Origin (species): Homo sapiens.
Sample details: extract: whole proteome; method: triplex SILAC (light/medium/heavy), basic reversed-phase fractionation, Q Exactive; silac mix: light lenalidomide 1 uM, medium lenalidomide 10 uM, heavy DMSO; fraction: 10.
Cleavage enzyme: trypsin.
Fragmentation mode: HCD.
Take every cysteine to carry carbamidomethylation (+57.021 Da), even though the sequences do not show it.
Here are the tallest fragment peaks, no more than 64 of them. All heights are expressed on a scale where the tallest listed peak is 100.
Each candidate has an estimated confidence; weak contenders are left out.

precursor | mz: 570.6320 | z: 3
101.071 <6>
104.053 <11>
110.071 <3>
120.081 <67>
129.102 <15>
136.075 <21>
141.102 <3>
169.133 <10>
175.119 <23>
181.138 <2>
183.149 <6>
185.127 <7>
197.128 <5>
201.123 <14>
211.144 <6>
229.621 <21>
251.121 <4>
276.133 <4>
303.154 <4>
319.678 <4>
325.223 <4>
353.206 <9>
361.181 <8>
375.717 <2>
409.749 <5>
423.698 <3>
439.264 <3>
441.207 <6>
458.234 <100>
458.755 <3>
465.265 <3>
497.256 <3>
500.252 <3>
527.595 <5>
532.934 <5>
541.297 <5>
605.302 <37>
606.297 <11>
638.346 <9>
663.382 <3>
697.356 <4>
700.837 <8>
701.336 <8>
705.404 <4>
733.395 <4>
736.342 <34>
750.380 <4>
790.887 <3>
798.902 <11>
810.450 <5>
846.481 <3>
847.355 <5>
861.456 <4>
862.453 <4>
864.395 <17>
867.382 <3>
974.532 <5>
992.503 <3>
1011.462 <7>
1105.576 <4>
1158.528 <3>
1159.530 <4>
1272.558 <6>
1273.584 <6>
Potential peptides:
* IPVKNFFQMFPADR (high)
Calculated mass: 1708.8759 Da | Explained intensity: 72% | Bonds covered: 12 of 13 | Neutral mass: 1708.874 Da | Order not shown by the fragments: A12-D13
Peak identities:
101.071 <6> (immonium Q)
104.053 <11> (immonium M)
110.071 <3> (?)
120.081 <67> (immonium F)
129.102 <15> (?)
136.075 <21> (?)
141.102 <3> (?)
169.133 <10> (int. PV-CO)
175.119 <23> (y1)
181.138 <2> (?)
183.149 <6> (a2)
185.127 <7> (?)
197.128 <5> (int. PV)
201.123 <14> (?)
211.144 <6> (b2)
229.621 <21> (y4^2+)
251.121 <4> (?)
276.133 <4> (int. FQ)
303.154 <4> (y5^2+)
319.678 <4> (?)
325.223 <4> (int. PVK)
353.206 <9> (?)
361.181 <8> (y3)
375.717 <2> (?)
409.749 <5> (?)
423.698 <3> (y7-H2O^2+)
439.264 <3> (int. PVKN)
441.207 <6> (y4-NH3)
458.234 <100> (y4)
458.755 <3> (?)
465.265 <3> (?)
497.256 <3> (?)
500.252 <3> (?)
527.595 <5> (?)
532.934 <5> (y13^3+)
541.297 <5> (?)
605.302 <37> (y5)
606.297 <11> (?)
638.346 <9> (?)
663.382 <3> (?)
697.356 <4> (?)
700.837 <8> (y11^2+)
701.336 <8> (y11^2+ 13C)
705.404 <4> (?)
733.395 <4> (int. PVKNFF)
736.342 <34> (y6)
750.380 <4> (y12^2+)
790.887 <3> (?)
798.902 <11> (y13^2+)
810.450 <5> (?)
846.481 <3> (b7)
847.355 <5> (?)
861.456 <4> (?)
862.453 <4> (?)
864.395 <17> (y7)
867.382 <3> (?)
974.532 <5> (b8)
992.503 <3> (?)
1011.462 <7> (y8)
1105.576 <4> (b9)
1158.528 <3> (y9)
1159.530 <4> (y9 13C)
1272.558 <6> (y10)
1273.584 <6> (?)